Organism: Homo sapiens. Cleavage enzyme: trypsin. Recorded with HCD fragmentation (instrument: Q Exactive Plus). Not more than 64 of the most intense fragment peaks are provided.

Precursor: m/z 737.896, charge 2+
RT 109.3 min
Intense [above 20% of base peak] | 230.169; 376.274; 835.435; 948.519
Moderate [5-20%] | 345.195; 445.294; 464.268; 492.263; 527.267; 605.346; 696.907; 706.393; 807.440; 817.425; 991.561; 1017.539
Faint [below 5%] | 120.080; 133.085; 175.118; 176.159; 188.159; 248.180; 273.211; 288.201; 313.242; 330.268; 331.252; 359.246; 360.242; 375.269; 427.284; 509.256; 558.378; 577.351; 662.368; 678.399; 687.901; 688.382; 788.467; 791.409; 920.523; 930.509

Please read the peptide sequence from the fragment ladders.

The neutral mass is 1473.777 Da for the 2+ precursor at m/z 737.896.

b series from the N-terminal end, starting value H+ (1.007):
b1 345.195: +344.188 = D with the terminal +229.16
b2 492.263: +147.068 = F
b3 605.346: +113.083 = L/I
b4 706.393: +101.047 = T
b5 835.435: +129.042 = E
b6 948.519: +113.084 = L/I
From the end of the b ladder to the whole peptide (MH+, less water): 508.26 = residues left unassigned

Sequence with mass gaps: (tmt)-DFLTEL<gap 508.26>. L is written for L/I.

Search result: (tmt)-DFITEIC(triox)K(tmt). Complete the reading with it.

C(triox)K(tmt) weighs 508.252, for the gap of 508.26.
Total: 1473.779 Da calculated, 1473.777 Da from the precursor.

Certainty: 0.90
Matched peaks: {"y1": 376.274, "y2": 527.267, "b1": 345.195, "b2": 492.263, "b3": 605.346, "b4": 706.393, "b5": 835.435, "b6": 948.519, "y1-NH3": 359.246, "y2-H2O": 509.256, "b4-H2O": 688.382, "b5-H2O": 817.425, "b6-H2O": 930.509, "a2": 464.268, "a3": 577.351, "a4": 678.399, "a5": 807.440, "a6": 920.523, "imm. F": 120.080, "intact tag": 230.169}